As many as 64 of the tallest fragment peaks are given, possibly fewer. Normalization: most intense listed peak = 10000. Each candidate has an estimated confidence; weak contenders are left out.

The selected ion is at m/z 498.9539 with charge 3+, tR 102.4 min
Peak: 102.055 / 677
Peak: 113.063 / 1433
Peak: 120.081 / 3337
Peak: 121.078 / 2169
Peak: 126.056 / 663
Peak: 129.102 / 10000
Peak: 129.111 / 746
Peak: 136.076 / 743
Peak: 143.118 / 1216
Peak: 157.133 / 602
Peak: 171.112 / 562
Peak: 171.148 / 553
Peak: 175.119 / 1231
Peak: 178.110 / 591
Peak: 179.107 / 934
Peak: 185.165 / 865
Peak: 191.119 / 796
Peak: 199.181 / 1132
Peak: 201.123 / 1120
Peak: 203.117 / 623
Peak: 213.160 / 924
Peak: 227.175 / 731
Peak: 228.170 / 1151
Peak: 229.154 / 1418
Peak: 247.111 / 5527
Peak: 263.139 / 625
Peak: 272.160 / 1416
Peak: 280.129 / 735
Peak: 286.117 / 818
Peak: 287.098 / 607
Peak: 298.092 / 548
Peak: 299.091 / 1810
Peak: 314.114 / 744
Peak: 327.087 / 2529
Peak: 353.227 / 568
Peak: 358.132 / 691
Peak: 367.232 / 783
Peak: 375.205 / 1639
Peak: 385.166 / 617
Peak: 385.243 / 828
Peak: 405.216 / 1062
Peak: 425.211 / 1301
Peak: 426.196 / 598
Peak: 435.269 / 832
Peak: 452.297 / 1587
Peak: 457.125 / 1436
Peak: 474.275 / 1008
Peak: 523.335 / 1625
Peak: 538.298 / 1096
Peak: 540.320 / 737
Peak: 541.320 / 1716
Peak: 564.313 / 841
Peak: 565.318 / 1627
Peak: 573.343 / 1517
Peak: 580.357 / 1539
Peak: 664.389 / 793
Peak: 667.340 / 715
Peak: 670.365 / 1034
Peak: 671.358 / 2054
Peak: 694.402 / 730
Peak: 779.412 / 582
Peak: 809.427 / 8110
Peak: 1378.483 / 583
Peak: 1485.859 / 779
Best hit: RPVVAGNDIVVKPM
P(correct): 0.99
Other possibilities: none close
Modifications: none | Chemical formula: C66H115N19O18S | Mass error: +0.7 ppm | Intensity explained: 33% | Cleavages seen: 10 of 13 | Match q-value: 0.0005 | Organism: Physcomitrium patens | Observed mass: 1493.840 Da | Peptide ends: one end was not made by the enzyme | Order not shown by the fragments: R1-V3, P13-M14
Fragment annotation: 129.111 a1, 247.111 y2, 287.098 internal GND, 353.227 b3, 367.232 internal PVVA, 375.205 y3, 405.216 b8^2, 435.269 b4-NH3, 452.297 b4, 474.275 y4, 523.335 b5, 538.298 internal PVVAGN, 573.343 y5, 580.357 b6, 694.402 b7, 809.427 b8

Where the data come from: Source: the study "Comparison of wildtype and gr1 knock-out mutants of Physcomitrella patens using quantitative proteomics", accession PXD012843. The sample was taken from Physcomitrium patens. Sample conditions: material: protonema; treatment: high light; time: 1 h; mixed genotypes: wild type background (plastid roGFP2 sensor line) and gr1 knockout. The proteins had been digested by trypsin. Tandem mass spectra were obtained on Q Exactive by means of HCD fragmentation.